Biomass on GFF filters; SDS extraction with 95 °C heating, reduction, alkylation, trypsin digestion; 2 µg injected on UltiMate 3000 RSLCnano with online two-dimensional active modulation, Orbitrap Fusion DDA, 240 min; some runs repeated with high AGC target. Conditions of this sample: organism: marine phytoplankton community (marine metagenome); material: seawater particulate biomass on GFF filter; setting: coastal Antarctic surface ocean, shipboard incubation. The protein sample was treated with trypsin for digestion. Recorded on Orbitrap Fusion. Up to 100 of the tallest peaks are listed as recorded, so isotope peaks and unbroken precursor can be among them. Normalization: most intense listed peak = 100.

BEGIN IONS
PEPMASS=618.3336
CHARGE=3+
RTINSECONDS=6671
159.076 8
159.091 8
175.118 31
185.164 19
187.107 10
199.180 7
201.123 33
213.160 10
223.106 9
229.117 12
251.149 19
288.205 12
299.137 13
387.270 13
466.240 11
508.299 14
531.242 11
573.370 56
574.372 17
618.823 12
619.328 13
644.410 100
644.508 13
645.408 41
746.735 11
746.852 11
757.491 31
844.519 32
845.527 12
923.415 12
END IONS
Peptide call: IHGGTVGTGNDSLASVVLR
Chance of being right: 99%
Modified residues: none | Precursor mass error: -0.7 ppm | Explained intensity: 75% | Bonds covered: 9 of 18 | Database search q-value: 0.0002 | Measured neutral mass: 1851.979 Da
Peak annotations: 175.118 is y1; 288.205 is y2; 387.270 is y3; 573.370 is y5; 644.410 is y6; 757.491 is y7; 844.519 is y8; 251.149 is b2; 466.240 is b5; 159.076 is GT internal; 185.164 is VL-CO internal; 187.107 is SV internal; 201.123 is TV internal; 213.160 is VL internal; 574.372 is y5+i; 645.408 is y6+i; 845.527 is y8+i